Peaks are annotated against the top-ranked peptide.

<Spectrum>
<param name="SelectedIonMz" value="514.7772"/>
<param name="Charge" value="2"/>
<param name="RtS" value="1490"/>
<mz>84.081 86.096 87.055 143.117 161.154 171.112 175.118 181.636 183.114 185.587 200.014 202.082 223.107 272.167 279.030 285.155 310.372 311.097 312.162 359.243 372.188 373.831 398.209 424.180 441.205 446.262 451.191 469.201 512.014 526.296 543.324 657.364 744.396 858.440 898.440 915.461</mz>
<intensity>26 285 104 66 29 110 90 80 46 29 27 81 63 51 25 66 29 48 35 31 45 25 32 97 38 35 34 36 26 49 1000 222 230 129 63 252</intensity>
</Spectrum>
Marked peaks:
* 175.118 = y1
* 359.243 = y3
* 543.324 = y5
* 272.167 = y5(2+)
* 657.364 = y6
* 744.396 = y7
* 858.440 = y8
* 915.461 = y9
* 171.112 = b2
* 285.155 = b3
* 372.188 = b4
* 526.296 = y5-17
* 898.440 = y9-17
* 469.201 = b5-17
* 143.117 = a2
* 202.082 = int NS
* 86.096 = imm L/I
* 87.055 = imm N
Candidates, best first:
1) LGNSNPSALR | confident
Mods: none; Calculated monoisotopic mass: 1027.5411 Da; Precursor error: -1.2 ppm; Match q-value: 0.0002; Specificity: one end was not made by the enzyme; Stretches of unproven order: P6-S7, A8-L9

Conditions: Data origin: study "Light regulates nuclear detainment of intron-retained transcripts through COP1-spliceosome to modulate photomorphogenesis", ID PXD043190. Biological source: Arabidopsis thaliana. Sample details: genotype: DCS2 overexpression (YFP tag); treatment: immunoprecipitation bait DCS2 (YFP tag). enzyme=trypsin. Spectra were recorded on Orbitrap Fusion using HCD fragmentation.